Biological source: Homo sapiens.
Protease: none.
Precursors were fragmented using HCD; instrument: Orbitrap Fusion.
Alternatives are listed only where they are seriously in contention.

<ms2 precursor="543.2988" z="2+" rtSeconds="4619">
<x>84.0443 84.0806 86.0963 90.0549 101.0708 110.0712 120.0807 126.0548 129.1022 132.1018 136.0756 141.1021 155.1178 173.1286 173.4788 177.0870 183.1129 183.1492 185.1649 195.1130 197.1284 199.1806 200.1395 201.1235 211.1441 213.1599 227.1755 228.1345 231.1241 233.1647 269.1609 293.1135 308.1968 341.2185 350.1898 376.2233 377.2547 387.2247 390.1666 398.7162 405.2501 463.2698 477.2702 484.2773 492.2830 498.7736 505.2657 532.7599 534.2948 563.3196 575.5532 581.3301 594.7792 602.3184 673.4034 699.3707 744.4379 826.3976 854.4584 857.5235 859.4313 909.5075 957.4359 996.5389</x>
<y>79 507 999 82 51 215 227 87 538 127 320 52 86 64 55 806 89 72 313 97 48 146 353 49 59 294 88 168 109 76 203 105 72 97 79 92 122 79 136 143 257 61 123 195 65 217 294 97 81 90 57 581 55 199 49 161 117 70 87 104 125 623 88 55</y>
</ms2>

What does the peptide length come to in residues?
10 residues.

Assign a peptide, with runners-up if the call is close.
VLYEPPPLSA (almost certain)

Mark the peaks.
immonium E-H2O	84.0443
immonium L/I	86.0963
y1	90.0549
immonium Y	136.0756
internal-LS-CO	173.1286
y2	177.0870
internal-LS-H2O	183.1129
internal-PL-CO	183.1492
a2	185.1649
internal-PP	195.1130
internal-LS	201.1235
internal-PL	211.1441
b2	213.1599
internal-YE	293.1135
internal-PPL	308.1968
b3	376.2233
y4	387.2247
internal-YEP	390.1666
internal-PPPL	405.2501
a4	477.2702
y5	484.2773
internal-PPPLS	492.2830
b4	505.2657
parent-H2O++	534.2948
y6-H2O	563.3196
y6	581.3301
b5	602.3184
b6	699.3707
b8	909.5075
b9	996.5389
Probably co-isolated: NLLAYLKHL [z=2] - y1 132.1018, b2 228.1345, y2 269.1609, b3 341.2185, y5 673.4034, y6 744.4379, y7 857.5235